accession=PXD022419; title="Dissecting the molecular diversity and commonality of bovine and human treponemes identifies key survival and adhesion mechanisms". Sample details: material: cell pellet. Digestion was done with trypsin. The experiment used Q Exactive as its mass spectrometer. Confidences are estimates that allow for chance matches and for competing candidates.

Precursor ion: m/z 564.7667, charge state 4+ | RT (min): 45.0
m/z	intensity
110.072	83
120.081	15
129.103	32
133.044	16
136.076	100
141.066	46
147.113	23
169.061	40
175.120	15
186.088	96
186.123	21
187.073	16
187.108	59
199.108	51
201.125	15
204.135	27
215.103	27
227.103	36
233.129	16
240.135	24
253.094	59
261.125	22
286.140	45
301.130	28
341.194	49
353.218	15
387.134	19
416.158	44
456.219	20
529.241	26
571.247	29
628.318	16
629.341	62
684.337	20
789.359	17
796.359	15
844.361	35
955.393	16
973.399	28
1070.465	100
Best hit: ANVLYHDPYIPEC(cam)IDDHGK
Confidence in the match: firm, 99%
Formula: C100H146N26O32S
Calculated mass: 2255.0317 Da
Error: +2.6 ppm
Backbone bonds with an ion: 10 of 18
Order taken from the database: A1-N2, V3-I10
Identified fragments: y9 1070.47, imm(Y) 136.08, b2 186.09, imm(H) 110.07, y2-NH3 187.11, int(HD) 253.09, int(PE-CO) 199.11, y3 341.19, int(YHD) 416.16, b2-NH3 169.06, int(PE) 227.10, y7 844.36, y1-H2O 129.10, y5 571.25, int(YH) 301.13, y8 973.40, y2 204.14, int(LYHD) 529.24, y1 147.11, int(PY) 261.13, y2-H2O 186.12, y4 456.22, y6 684.34, int(PEC(cam)) 387.13, imm(C(cam)) 133.04, y8-H2O 955.39, int(PY-CO) 233.13, b7-NH3 796.36